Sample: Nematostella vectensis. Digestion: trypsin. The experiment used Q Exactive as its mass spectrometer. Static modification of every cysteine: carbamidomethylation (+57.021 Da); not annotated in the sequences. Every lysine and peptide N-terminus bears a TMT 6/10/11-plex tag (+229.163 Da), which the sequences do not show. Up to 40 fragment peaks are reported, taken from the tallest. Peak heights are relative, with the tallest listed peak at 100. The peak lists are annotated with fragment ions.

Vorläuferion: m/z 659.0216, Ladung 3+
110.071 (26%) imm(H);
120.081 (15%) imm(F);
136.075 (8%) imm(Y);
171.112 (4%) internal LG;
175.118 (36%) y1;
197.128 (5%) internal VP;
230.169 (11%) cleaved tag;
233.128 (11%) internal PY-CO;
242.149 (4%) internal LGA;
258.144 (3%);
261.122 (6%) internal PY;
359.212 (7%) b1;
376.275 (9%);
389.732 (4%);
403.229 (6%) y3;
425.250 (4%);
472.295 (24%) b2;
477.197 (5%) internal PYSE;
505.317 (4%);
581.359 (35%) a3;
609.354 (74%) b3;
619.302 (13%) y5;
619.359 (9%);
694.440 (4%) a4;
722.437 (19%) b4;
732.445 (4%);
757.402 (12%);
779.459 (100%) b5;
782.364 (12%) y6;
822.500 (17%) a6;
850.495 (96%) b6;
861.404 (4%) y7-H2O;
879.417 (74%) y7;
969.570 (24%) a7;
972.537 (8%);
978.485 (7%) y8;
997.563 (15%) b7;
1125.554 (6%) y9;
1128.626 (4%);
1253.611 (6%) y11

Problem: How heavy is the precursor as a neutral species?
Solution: A neutral mass of 1974.043 Da follows from (m/z − 1.00728) × 3.

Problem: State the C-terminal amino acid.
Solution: Arginine, R.

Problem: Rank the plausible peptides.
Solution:
1. ELHLGAFVPYSEIDR (0.99)

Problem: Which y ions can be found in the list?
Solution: y1, y3, y5, y6, y7, y8, y9 and y11.

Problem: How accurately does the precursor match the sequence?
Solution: Theoretical m/z = 659.0211, thus error = +0.8 ppm.

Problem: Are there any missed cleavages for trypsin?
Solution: No missed cleavages.